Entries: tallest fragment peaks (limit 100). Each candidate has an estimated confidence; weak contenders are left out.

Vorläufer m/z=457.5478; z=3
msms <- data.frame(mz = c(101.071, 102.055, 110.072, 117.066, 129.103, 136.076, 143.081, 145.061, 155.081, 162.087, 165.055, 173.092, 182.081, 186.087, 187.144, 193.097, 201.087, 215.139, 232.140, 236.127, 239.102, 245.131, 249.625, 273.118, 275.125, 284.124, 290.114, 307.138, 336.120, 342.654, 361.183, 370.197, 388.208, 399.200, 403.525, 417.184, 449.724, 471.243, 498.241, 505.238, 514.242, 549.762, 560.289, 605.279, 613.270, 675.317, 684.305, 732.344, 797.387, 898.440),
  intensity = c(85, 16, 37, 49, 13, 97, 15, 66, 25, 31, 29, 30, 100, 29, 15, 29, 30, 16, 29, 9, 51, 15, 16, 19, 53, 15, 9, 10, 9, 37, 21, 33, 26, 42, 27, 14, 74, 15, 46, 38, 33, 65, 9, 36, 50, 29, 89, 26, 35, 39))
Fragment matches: none made
Ranking: unidentified

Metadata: Protease used: trypsin. The measurements were made on Q Exactive.